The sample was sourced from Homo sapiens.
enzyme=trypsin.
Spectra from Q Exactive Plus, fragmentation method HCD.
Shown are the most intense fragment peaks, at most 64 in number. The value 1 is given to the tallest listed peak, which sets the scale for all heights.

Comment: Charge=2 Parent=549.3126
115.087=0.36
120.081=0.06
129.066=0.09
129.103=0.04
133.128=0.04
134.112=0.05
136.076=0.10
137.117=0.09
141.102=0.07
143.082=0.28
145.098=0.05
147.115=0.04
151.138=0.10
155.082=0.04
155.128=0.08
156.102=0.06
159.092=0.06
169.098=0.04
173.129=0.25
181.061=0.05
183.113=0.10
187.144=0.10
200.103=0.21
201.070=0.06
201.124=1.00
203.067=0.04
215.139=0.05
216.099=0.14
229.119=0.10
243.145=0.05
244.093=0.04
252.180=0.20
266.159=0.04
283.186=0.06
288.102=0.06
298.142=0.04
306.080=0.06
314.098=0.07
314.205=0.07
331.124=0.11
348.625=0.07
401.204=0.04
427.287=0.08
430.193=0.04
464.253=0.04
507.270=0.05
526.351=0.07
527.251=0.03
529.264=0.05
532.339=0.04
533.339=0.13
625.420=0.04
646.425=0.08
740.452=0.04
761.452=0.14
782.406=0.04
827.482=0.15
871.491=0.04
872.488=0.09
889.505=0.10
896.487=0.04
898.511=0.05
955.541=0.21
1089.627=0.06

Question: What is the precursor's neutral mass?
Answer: The value is 1096.611 Da, the product of (m/z − 1.00728) and 2.

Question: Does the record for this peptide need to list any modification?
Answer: The answer is yes: a SILAC label on K11.

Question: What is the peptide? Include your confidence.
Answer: AAGASDVVLYK(+4)
Confidence: very strong

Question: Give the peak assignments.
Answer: y1 = 151.138; y2 = 314.205; y3 = 427.287; y4 = 526.351; y5 = 625.420; y6 = 740.452; y7 = 827.482; y8 = 898.511; y9 = 955.541; b2 = 143.082; b3 = 200.103; y1-H2O = 133.128; y1-NH3 = 134.112; a2 = 115.087; internal-GAS = 216.099; internal-GASD = 331.124; internal-SDVV = 401.204; Imm-Y = 136.076

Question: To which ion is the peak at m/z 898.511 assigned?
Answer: The peak at m/z 898.511 is y8: the last 8 residues (ASDVVLYK), charge 1+.

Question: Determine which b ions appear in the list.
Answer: b2 and b3.

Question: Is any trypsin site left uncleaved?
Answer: None were missed.